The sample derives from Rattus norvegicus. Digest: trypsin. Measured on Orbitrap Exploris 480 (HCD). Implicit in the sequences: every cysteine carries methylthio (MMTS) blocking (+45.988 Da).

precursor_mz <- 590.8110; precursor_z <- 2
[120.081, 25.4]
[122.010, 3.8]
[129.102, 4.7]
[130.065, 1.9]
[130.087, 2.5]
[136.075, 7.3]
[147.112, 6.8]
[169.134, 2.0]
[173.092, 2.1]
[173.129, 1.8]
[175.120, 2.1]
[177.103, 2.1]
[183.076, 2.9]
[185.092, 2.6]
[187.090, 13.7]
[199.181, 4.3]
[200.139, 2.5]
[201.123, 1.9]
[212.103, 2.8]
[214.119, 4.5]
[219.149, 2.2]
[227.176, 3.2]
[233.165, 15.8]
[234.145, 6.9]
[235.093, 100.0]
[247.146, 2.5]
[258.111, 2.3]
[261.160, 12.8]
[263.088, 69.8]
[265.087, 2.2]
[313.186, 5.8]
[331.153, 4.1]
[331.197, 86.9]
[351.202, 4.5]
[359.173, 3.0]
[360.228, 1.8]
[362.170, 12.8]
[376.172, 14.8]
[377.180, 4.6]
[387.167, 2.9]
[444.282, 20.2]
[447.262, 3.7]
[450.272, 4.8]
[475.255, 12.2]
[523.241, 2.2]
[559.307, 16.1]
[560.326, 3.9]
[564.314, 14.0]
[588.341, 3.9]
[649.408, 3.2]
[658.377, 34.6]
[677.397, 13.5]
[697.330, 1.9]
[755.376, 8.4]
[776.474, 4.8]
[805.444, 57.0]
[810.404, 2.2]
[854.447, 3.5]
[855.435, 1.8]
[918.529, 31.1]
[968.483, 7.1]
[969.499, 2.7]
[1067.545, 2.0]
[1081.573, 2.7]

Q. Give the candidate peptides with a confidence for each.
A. CLLFVDIPSK
Confidence in the match: 99%

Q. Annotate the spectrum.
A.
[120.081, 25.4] [imm F]
[122.010, 3.8] [a(1)]
[129.102, 4.7] [y(1)-H2O]
[130.065, 1.9] [unknown]
[130.087, 2.5] [y(1)-NH3]
[136.075, 7.3] [unknown]
[147.112, 6.8] [y(1)]
[169.134, 2.0] [unknown]
[173.092, 2.1] [unknown]
[173.129, 1.8] [unknown]
[175.120, 2.1] [unknown]
[177.103, 2.1] [unknown]
[183.076, 2.9] [unknown]
[185.092, 2.6] [int PS]
[187.090, 13.7] [unknown]
[199.181, 4.3] [int LL-CO]
[200.139, 2.5] [unknown]
[201.123, 1.9] [unknown]
[212.103, 2.8] [unknown]
[214.119, 4.5] [unknown]
[219.149, 2.2] [int FV-CO]
[227.176, 3.2] [int LL]
[233.165, 15.8] [int LF-CO]
[234.145, 6.9] [y(2)]
[235.093, 100.0] [a(2)]
[247.146, 2.5] [int FV]
[258.111, 2.3] [unknown]
[261.160, 12.8] [int LF]
[263.088, 69.8] [b(2)]
[265.087, 2.2] [unknown]
[313.186, 5.8] [y(3)-H2O]
[331.153, 4.1] [unknown]
[331.197, 86.9] [y(3)]
[351.202, 4.5] [unknown]
[359.173, 3.0] [unknown]
[360.228, 1.8] [int LFV]
[362.170, 12.8] [int FVD]
[376.172, 14.8] [b(3)]
[377.180, 4.6] [unknown]
[387.167, 2.9] [unknown]
[444.282, 20.2] [y(4)]
[447.262, 3.7] [unknown]
[450.272, 4.8] [unknown]
[475.255, 12.2] [int LFVD]
[523.241, 2.2] [b(4)]
[559.307, 16.1] [y(5)]
[560.326, 3.9] [unknown]
[564.314, 14.0] [unknown]
[588.341, 3.9] [unknown]
[649.408, 3.2] [unknown]
[658.377, 34.6] [y(6)]
[677.397, 13.5] [unknown]
[697.330, 1.9] [unknown]
[755.376, 8.4] [unknown]
[776.474, 4.8] [unknown]
[805.444, 57.0] [y(7)]
[810.404, 2.2] [unknown]
[854.447, 3.5] [unknown]
[855.435, 1.8] [unknown]
[918.529, 31.1] [y(8)]
[968.483, 7.1] [unknown]
[969.499, 2.7] [unknown]
[1067.545, 2.0] [unknown]
[1081.573, 2.7] [unknown]

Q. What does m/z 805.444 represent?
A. The peak at m/z 805.444 comes from y(7), that is, the last 7 residues (FVDIPSK), charge 1+.